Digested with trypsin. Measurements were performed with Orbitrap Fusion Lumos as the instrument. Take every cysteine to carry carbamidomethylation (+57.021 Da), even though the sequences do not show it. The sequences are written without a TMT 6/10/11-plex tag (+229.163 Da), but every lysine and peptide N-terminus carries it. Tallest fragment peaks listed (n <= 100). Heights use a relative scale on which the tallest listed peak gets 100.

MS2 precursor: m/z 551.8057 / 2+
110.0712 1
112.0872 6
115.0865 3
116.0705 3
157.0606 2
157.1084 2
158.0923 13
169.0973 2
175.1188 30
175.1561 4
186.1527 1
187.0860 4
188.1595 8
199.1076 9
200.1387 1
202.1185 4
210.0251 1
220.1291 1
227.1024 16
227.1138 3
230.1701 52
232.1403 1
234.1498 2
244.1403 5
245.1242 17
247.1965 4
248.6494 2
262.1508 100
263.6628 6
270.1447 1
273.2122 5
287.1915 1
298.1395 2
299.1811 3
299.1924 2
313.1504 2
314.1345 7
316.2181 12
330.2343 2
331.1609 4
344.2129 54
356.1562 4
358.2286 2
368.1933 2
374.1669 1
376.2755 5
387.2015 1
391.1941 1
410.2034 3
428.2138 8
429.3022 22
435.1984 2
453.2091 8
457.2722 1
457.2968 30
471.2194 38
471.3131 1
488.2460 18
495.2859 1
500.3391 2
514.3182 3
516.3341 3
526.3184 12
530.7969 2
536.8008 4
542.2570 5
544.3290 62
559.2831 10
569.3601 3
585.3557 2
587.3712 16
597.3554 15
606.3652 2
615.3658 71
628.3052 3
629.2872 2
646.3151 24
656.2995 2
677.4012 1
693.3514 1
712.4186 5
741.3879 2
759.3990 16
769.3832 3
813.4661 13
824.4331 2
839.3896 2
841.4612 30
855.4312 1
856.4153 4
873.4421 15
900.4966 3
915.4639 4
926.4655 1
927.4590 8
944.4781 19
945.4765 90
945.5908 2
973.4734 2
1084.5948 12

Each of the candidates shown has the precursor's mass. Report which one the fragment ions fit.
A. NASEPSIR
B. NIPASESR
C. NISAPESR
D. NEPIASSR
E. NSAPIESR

C, NISAPESR. Matched b and y ions per candidate: 3 for A, 9 for B, 13 for C, 5 for D and 7 for E.

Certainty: 0.99
Matched peaks: 175.1188 (y1); 262.1508 (y2); 391.1941 (y3); 488.2460 (y4); 559.2831 (y5); 646.3151 (y6); 759.3990 (y7); 344.2129 (b1); 457.2968 (b2); 544.3290 (b3); 615.3658 (b4); 712.4186 (b5); 841.4612 (b6); 157.1084 (y1-H2O); 158.0923 (y1-NH3); 244.1403 (y2-H2O); 245.1242 (y2-NH3); 374.1669 (y3-NH3); 471.2194 (y4-NH3); 542.2570 (y5-NH3); 628.3052 (y6-H2O); 629.2872 (y6-NH3); 741.3879 (y7-H2O); 526.3184 (b3-H2O); 597.3554 (b4-H2O); 824.4331 (b6-NH3); 316.2181 (a1); 429.3022 (a2); 516.3341 (a3); 587.3712 (a4); 813.4661 (a6); 169.0973 (int. AP); 199.1076 (int. PE-CO); 227.1024 (int. PE); 298.1395 (int. APE); 314.1345 (int. PES); 112.0872 (immonium R-NH3); 230.1701 (intact tag)